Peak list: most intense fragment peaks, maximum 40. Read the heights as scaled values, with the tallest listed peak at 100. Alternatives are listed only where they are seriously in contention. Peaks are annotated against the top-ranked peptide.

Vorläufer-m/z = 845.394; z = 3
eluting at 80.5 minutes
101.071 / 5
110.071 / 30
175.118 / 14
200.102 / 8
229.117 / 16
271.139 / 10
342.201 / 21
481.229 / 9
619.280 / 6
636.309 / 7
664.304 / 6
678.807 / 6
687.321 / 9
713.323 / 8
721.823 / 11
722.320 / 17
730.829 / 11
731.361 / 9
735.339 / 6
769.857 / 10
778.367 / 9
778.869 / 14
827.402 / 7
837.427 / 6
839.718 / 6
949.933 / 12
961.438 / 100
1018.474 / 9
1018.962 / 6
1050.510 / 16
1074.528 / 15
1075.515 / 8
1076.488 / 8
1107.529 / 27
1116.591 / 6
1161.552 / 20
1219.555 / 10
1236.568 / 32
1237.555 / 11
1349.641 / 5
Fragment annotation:
175.118: y1
664.304: y6
735.339: y7
961.438: y9
481.229: y9²⁺
1074.528: y10
1161.552: y11
949.933: y18²⁺
1018.474: y19²⁺
200.102: b2
271.139: b3
636.309: b6
1236.568: b12
687.321: b13²⁺
730.829: b14²⁺
619.280: b6-NH3
1219.555: b12-NH3
678.807: b13-NH3²⁺
721.823: b14-H2O²⁺
722.320: b14-NH3²⁺
778.367: b15-H2O²⁺
778.869: b15-NH3²⁺
101.071: a1
839.718: precursor-NH3³⁺
229.117: int. ID
110.071: imm(H)
Sequence: QAAIDHPDVSMAHSLPEAMTAADR (90%)
Modified residues: none; Theoretical neutral mass: 2533.1690 Da; Observed mass: 2533.160 Da

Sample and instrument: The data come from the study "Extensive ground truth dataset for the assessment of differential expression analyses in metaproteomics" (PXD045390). Proteolytic enzyme: trypsin. The measurements used Orbitrap Exploris 480 as the mass spectrometer and HCD for fragmentation.